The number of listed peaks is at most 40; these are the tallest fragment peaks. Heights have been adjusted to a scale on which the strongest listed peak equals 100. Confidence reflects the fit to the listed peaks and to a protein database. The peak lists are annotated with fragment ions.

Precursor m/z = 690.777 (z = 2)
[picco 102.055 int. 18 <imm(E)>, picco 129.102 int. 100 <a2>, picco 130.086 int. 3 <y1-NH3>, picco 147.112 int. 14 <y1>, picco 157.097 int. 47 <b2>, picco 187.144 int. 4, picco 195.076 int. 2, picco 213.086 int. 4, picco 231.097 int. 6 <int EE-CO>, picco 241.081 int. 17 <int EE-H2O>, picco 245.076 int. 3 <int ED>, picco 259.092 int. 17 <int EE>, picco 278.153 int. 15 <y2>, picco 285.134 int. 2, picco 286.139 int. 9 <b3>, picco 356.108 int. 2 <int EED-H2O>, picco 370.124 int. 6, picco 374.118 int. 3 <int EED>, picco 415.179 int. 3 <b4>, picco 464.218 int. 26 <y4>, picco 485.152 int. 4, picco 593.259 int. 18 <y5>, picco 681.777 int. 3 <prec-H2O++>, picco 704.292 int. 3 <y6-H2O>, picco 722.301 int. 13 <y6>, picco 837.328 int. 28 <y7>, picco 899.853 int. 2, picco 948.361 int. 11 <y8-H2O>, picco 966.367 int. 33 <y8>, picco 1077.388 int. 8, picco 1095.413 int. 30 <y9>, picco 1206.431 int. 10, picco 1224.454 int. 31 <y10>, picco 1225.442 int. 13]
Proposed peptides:
* GVEEEDEEGEMK	0.99
Modifications: none | Theoretical neutral mass: 1379.5399 Da | Backbone bonds with an ion: 9 of 11 | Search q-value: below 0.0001 | Protein's organism: Nezara viridula | Measured neutral mass: 1379.539 Da | Order not shown by the fragments: G1-V2, G9-E10

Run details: Sample species: Nezara viridula. Recorded for this sample: material: salivary glands; sex and stage: mature female; extract: soluble protein extract, trypsin digest. Enzyme used for proteolysis: trypsin. Source instrument: Q Exactive Plus.